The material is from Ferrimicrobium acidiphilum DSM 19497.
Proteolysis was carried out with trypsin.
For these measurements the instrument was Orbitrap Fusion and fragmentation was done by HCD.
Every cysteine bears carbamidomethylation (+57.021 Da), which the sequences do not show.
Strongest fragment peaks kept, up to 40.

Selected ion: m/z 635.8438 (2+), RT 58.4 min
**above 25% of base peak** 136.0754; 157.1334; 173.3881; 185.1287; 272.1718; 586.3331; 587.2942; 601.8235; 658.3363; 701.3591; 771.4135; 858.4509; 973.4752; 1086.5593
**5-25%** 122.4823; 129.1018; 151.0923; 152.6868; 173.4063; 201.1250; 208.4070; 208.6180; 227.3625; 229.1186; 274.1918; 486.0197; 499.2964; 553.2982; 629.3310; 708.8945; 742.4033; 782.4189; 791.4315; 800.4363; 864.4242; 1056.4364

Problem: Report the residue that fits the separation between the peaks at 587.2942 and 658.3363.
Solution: A residue mass of 71.0371, that of alanine (A), matches the observed gap of 71.0421.

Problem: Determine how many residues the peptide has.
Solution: Length: 11 residues.

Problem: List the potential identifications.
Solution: {"AILDSLAWEPR": "confident, 99%"}

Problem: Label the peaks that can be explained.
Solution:
272.1718: y2
587.2942: y4
658.3363: y5
771.4135: y6
858.4509: y7
973.4752: y8
1086.5593: y9
185.1287: b2
157.1334: a2
201.1250: internal-SL
229.1186: internal-LD

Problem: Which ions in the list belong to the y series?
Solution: y2, y4, y5, y6, y7, y8 and y9.

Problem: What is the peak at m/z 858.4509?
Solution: mz=858.4509; ion=y7; description=the last 7 residues (SLAWEPR), charge 1+

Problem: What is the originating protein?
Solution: L-2,4-diaminobutyrate decarboxylase (ddc, A0A0D8FQK6), residues 446 to 456.

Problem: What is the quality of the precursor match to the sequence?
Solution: m/z calculated: 635.8431. Resulting error: +1.0 ppm.